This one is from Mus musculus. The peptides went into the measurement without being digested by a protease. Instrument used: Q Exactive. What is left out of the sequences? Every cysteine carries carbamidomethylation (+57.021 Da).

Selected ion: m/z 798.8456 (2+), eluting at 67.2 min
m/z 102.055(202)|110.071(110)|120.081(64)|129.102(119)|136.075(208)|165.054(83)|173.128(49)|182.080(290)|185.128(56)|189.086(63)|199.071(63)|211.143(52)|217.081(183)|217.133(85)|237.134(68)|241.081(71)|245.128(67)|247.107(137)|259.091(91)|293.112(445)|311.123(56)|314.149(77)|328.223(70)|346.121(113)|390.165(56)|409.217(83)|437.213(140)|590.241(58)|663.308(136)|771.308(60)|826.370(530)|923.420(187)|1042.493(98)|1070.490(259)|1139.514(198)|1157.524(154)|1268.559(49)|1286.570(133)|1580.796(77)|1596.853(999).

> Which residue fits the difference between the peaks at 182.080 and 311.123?
Spacing 129.043 -> glutamate (E), residue mass 129.043.

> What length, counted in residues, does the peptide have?
13 amino acid residues.

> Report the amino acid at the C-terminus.
Tyrosine (Y).

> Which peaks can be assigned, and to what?
immonium E 102.055
immonium H 110.071
immonium F 120.081
immonium Y 136.075
y1 182.080
b2 185.128
internal SE-CO 189.086
internal SE-H2O 199.071
internal SE 217.081
internal PF-CO 217.133
internal EE-H2O 241.081
internal PF 245.128
internal EE 259.091
y2-H2O 293.112
y2 311.123
internal SEE 346.121
internal PEY 390.165
a4 409.217
b4 437.213
internal PFSEE 590.241
b6 663.308
b7 826.370
b8 923.420
a9 1042.493
b9 1070.490
b10-H2O 1139.514
b10 1157.524
b11-H2O 1268.559
b11 1286.570

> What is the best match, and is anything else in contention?
LADHPEYPFSEEY
Match confidence: 99%
Other possibilities: none

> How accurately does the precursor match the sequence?
Theoretical m/z 798.8463; mass error -0.8 ppm.

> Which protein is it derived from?
Aldo-keto reductase family 1, member C12 (Akr1c12, Q91X42), residues 311 to 323.